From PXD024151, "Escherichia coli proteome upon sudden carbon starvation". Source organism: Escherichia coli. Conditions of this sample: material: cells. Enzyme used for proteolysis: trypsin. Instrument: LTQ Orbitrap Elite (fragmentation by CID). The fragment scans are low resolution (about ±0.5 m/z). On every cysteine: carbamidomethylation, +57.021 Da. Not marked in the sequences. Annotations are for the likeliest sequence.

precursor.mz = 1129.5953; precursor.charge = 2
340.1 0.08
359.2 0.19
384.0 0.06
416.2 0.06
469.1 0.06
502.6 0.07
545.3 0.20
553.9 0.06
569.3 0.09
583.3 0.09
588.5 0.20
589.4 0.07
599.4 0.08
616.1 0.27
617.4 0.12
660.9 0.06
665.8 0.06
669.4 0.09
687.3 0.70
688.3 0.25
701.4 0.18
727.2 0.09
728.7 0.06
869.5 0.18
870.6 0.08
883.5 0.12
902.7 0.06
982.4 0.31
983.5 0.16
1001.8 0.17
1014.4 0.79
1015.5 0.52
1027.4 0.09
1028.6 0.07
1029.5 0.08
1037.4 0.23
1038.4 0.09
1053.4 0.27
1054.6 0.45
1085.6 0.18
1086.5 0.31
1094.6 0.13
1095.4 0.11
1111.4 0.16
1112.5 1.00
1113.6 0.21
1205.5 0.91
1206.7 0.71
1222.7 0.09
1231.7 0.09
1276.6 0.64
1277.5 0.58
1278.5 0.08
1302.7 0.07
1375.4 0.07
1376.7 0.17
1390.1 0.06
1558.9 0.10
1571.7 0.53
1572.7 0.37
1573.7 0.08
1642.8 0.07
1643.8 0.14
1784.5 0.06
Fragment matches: 701.4: y6+; 869.5: y8+; 1037.4: y10+; 1205.5: y12+; 1276.6: y13+; 1571.7: y16+; 1642.8: y17+; 1014.4: y21++; 359.2: b3+; 416.2: b4+; 545.3: b5+; 616.1: b6+; 687.3: b7+; 883.5: b9+; 982.4: b10+; 1053.4: b11+; 669.4: b7-H2O+; 688.3: b7+ isotope; 870.6: y8+ isotope; 983.5: b10+ isotope; 1038.4: y10+ isotope; 1206.7: y12+ isotope; 1277.5: y13+ isotope; 1572.7: y16+ isotope
Best candidate: [+26.0157]-FGQGEAAPVVAPAPAPAPEVQTK (90%)
Calculated mass: 2257.1743 Da | Intensity explained: 58% | Source protein: Outer membrane protein A (ompA, P0A911) | Position in protein: 191-213 | Species: Escherichia coli | Residues the ladder does not order: F1-G2, P8-V9, P12-A13, P14-A15, P16-A17, P18-K23